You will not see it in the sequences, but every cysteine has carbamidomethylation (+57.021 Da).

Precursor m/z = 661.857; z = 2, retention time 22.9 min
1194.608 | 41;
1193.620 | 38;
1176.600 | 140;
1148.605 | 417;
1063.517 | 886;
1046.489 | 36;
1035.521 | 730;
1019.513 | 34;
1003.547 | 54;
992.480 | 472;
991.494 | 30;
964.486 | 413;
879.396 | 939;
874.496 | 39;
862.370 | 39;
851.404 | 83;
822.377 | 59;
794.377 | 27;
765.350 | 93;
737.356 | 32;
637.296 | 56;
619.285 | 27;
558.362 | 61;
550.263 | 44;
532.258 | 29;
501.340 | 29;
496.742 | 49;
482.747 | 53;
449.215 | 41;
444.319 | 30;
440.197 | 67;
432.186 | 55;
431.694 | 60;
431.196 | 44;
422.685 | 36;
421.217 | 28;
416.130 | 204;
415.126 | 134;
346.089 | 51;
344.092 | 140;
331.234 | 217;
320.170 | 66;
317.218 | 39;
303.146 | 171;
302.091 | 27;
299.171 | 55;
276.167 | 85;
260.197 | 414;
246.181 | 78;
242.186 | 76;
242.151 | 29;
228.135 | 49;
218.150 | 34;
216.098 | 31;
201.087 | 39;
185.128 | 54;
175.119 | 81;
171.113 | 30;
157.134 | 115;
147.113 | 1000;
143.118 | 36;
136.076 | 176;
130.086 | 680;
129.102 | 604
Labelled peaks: {"y(1)": 147.113, "y(2)": 260.197, "y(3)": 331.234, "y(4)": 444.319, "y(5)": 501.340, "y(6)": 558.362, "y(9)": 874.496, "y(10)": 1003.547, "b(2)": 320.170, "b(3)": 449.215, "b(4)": 550.263, "b(5)": 637.296, "b(6)": 765.350, "b(7)": 822.377, "b(8)": 879.396, "b(9)": 992.480, "b(9)++": 496.742, "b(10)": 1063.517, "b(10)++": 532.258, "b(11)": 1176.600, "y(1)-H2O": 129.102, "y(1)-NH3": 130.086, "y(2)-H2O": 242.186, "b(2)-NH3": 303.146, "b(3)-NH3": 432.186, "b(5)-H2O": 619.285, "b(8)-NH3": 862.370, "b(10)-NH3": 1046.489, "a(3)": 421.217, "a(6)": 737.356, "a(7)": 794.377, "a(8)": 851.404, "a(9)": 964.486, "a(10)": 1035.521, "a(11)": 1148.605, "int GL-CO": 143.118, "int LA-CO": 157.134, "int GL": 171.113, "int LA": 185.128, "int SQ": 216.098, "int GGL": 228.135, "int GLA": 242.151, "int GGLA": 299.171, "immonium Y": 136.076}
Call: YRETSQGGLAIK
P(correct): 99%
Explained intensity: 87%; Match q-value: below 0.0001; Protein: L-serine dehydratase (sdaB, B4ET10); Protein positions: 439-450; Taxon: Proteus mirabilis; Stretches of unproven order: Y1-R2

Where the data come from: Species in the dataset: Candida albicans and Proteus mirabilis HI4320. Experimental condition: strain: HI4320; medium: KBM cell culture medium; treatment: none (unconditioned medium); time: 5 h. Digestion protease: trypsin. MS used: Q Exactive HF.